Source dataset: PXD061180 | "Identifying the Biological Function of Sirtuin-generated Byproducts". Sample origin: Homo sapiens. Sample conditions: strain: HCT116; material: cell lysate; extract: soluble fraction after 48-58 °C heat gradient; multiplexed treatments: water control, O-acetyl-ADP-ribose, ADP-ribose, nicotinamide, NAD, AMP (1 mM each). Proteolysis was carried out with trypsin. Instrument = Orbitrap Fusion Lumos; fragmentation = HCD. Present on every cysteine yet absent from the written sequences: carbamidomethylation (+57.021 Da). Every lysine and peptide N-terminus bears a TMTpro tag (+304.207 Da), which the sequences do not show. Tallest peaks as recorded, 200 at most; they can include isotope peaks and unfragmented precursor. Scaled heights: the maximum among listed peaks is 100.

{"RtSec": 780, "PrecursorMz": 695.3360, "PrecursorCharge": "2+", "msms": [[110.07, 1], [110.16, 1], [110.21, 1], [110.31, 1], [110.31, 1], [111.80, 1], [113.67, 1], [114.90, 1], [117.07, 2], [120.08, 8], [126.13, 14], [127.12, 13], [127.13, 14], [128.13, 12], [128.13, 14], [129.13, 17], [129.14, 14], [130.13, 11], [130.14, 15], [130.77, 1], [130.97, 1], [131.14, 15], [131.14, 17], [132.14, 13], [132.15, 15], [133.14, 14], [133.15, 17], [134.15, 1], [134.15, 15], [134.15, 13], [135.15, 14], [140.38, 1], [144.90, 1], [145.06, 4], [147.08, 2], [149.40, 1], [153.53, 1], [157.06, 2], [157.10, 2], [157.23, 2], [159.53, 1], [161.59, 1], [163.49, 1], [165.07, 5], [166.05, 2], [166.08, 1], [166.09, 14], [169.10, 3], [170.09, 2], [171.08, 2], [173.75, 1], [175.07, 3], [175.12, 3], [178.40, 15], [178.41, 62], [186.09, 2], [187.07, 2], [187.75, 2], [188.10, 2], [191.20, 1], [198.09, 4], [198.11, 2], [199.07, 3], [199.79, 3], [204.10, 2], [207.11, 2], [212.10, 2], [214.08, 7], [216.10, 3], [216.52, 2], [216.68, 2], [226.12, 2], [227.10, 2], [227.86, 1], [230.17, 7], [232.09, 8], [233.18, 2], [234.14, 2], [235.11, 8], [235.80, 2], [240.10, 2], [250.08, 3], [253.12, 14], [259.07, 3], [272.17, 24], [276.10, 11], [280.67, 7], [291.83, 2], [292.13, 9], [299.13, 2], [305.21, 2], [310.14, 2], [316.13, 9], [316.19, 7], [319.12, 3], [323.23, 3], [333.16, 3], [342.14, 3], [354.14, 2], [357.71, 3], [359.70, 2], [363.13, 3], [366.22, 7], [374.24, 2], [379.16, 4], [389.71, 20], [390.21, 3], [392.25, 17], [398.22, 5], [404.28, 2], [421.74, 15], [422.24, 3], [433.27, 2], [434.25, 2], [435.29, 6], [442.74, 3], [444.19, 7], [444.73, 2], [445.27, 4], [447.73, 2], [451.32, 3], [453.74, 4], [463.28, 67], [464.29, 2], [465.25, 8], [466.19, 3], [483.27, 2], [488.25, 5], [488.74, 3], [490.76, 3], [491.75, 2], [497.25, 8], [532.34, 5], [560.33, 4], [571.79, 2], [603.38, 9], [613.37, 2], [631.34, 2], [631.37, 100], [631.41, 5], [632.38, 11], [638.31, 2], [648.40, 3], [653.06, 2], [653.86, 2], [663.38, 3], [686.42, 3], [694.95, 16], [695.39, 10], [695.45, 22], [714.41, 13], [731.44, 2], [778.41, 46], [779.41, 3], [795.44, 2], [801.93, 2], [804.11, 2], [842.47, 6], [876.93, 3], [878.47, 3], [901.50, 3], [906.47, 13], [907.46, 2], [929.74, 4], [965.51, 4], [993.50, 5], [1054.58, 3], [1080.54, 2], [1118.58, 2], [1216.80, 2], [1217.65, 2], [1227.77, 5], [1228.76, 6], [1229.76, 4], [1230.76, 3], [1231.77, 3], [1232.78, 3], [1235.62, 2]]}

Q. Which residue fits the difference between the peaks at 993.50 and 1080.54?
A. The gap amounts to 87.04; the matching residue is serine (S) at residue mass 87.03.

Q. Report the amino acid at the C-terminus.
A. F (phenylalanine).

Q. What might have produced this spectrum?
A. SAPAM(ox)QSSGSF (confidence 99%)

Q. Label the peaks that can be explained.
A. internal-SG-28 117.07, imm. F 120.08, tag reporter 126.13, tag reporter 127.12, tag reporter 127.13, tag reporter 128.13, tag reporter 128.13, tag reporter 129.13, tag reporter 129.14, tag reporter 130.13, tag reporter 130.14, tag reporter 131.14, tag reporter 131.14, tag reporter 132.14, tag reporter 132.15, tag reporter 133.14, tag reporter 133.15, tag reporter 134.15, tag reporter 134.15, tag reporter 134.15, tag reporter 135.15, internal-SG 145.06, internal-SS-28 147.08, internal-SS-18 157.06, y1 166.09, internal-AP 169.10, internal-SS 175.07, internal-QS-28 188.10, internal-QS-18 198.09, internal-SSG-18 214.08, internal-QS 216.10, internal-SSG 232.09, y2-18 235.11, y2 253.12, internal-M(ox)Q 276.10, y3-18 292.13, cleaved tag 305.21, y3 310.14, internal-PAM(ox) 316.13, internal-SSGS 319.12, internal-M(ox)QS 363.13, y4-18 379.16, b1 392.25, a2 435.29, internal-PAM(ox)Q 444.19, b2-18 445.27, b2 463.28, b2 13C 464.29, y5-18 466.19, a3 532.34, b3 560.33, a4 603.38, b4-18 613.37, b4 631.37, b4 13C 632.38, b5-64 714.41, b5 778.41, b5 13C 779.41, b6-64 842.47, a6 878.47, b6 906.47, a7 965.51, b7 993.50, b8 1080.54